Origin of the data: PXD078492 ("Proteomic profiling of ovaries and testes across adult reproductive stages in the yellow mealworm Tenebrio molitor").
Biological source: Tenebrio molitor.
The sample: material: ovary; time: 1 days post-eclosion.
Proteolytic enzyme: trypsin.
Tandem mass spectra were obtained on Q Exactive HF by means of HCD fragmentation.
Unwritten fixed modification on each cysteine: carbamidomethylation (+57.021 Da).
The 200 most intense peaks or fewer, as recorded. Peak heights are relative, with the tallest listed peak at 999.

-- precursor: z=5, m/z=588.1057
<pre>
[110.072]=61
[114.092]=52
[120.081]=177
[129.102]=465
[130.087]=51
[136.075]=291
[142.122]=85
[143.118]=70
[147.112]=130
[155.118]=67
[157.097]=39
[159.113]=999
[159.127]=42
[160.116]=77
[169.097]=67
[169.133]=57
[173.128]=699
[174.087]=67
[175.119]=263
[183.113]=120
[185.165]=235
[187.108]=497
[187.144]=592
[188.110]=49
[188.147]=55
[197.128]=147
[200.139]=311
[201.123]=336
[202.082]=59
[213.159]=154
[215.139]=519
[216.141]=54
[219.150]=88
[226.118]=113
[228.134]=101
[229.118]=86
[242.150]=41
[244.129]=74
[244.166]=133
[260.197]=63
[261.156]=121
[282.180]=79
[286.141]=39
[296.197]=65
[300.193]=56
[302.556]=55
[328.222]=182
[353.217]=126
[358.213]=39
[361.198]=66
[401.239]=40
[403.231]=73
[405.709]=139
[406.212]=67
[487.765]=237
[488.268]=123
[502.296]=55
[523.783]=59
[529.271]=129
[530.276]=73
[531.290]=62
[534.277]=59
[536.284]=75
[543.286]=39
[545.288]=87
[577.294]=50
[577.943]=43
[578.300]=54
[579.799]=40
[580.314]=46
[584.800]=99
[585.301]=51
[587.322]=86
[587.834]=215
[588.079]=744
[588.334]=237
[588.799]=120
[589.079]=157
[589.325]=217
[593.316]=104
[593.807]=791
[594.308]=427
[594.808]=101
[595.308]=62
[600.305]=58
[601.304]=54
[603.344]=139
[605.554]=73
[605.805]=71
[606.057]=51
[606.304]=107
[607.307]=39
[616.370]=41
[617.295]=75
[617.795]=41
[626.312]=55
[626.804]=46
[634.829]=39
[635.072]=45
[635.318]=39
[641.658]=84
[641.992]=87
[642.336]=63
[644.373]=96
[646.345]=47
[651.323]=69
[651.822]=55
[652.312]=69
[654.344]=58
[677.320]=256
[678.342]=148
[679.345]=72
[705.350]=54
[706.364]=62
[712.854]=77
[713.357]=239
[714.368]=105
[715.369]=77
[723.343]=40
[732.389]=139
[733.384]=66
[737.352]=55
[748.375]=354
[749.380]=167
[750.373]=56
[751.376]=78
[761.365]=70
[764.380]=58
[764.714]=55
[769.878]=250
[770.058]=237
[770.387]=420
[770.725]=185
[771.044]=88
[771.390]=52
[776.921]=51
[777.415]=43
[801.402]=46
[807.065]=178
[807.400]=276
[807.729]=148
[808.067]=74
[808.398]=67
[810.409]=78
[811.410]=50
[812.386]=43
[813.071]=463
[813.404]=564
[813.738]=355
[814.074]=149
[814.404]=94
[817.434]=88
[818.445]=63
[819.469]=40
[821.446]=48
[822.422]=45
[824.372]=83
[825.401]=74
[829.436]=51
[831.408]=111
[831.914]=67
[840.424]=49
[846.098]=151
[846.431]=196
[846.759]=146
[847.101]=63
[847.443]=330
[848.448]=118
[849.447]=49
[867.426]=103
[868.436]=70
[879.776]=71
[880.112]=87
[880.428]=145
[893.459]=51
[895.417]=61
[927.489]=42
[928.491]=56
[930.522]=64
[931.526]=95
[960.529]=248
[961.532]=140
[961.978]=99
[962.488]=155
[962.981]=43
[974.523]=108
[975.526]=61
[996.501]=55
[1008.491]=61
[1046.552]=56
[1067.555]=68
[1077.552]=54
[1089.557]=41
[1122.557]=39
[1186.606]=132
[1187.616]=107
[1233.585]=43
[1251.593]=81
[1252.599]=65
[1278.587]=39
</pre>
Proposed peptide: SVITVEGNTLHEVQKDPN(deam)GGKETVIDR (98%)
Mods: deamidation on N18; Formula: C124H206N36O46; Calculated mass: 2935.4887 Da; Error: +1.2 ppm; Share of listed intensity explained: 34%; Backbone bonds with an ion: 16 of 26; Source protein: Fatty acid-binding protein, muscle (GEV33_010106, A0A8J6HDJ3); Location: 85-111; Precursor neutral mass: 2935.492 Da; Order not fixed by the main ion series: S1-V2, G7-L10, E12-K15, G19-K21, I25-D26
Peak assignments:
- 110.072: Imm-H
- 159.113: a(2)+
- 160.116: a(2)+ M+1
- 169.097: b(2)-H2O+
- 175.119: y(1)+
- 187.108: b(2)+
- 188.110: b(2)+ M+1
- 282.180: b(3)-H2O+
- 286.141: internal-VEG
- 300.193: b(3)+
- 401.239: b(4)+
- 403.231: y(3)+
- 487.765: y(9)++
- 488.268: y(9)++ M+1
- 502.296: y(4)+
- 536.284: y(10)-H2O++
- 545.288: y(10)++
- 584.800: y(11)-H2O++
- 585.301: y(11)-H2O++ M+1
- 593.807: y(11)++
- 594.308: y(11)++ M+1
- 594.808: y(11)++ M+2
- 595.308: y(11)++ M+3
- 603.344: y(5)+
- 641.658: y(17)+++
- 641.992: y(17)+++ M+1
- 651.323: y(12)++
- 651.822: y(12)++ M+1
- 706.364: y(13)-H2O++
- 732.389: y(6)+
- 770.058: y(21)+++
- 770.387: y(14)-H2O++
- 813.071: y(22)+++
- 813.404: y(22)+++ M+1
- 813.738: y(22)+++ M+2
- 814.074: y(22)+++ M+3
- 846.098: y(23)+++
- 846.431: y(23)+++ M+1
- 846.759: y(23)+++ M+2
- 847.101: y(23)+++ M+3
- 867.426: b(16)-NH3++
- 879.776: y(24)+++
- 880.112: y(24)+++ M+1
- 893.459: y(16)++
- 961.978: y(17)++
- 974.523: y(9)+
- 975.526: y(9)+ M+1
- 1089.557: y(10)+
- 1186.606: y(11)+
- 1187.616: y(11)+ M+1